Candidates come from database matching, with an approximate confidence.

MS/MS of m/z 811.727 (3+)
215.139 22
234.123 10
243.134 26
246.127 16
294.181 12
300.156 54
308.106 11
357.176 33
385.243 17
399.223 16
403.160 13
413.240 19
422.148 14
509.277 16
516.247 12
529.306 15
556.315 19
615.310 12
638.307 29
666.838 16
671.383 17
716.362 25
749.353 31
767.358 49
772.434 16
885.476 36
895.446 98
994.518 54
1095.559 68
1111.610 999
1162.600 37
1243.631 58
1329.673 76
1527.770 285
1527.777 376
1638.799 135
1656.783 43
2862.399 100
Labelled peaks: 294.181 y2; 509.277 y4; 638.307 y5; 767.358 y6; 895.446 y7; 994.518 y8; 1095.559 y9; 1329.673 y11; 1527.770 y13; 1656.783 y14; 243.134 b2; 357.176 b3; 749.353 y6-H2O; 1638.799 y14-H2O; 215.139 a2; 422.148 internal-NFC[+57.0215]
Proposed sequence: LENFC[+57.0215]IEPTSFTVKEESQFK [high]
Theoretical neutral mass: 2432.1570 Da
Share of listed intensity explained: 34%
Bond coverage: 12 of 19
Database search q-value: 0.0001
Measured neutral mass: 2432.159 Da
Order not fixed by the main ion series: L1-E2, F4-I6, P8-T9, S10-F11, S17-Q18, F19-K20
Probable second peptide in the scan: LDALVPELTAAPAVSR (2+, m/z 811.96): 300.156 b3; 413.240 b4; 529.306 y5; 671.383 y7; 772.434 y8; 1111.610 y11

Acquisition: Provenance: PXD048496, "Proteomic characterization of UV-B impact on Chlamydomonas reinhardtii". Taxon: Chlamydomonas reinhardtii. Experimental condition: material: cells, membrane-enriched pellet; treatment: UV-B; time: 16 h; medium: High Salt Medium. Proteins were proteolysed with trypsin. Mass spectrometer: Q Exactive HF.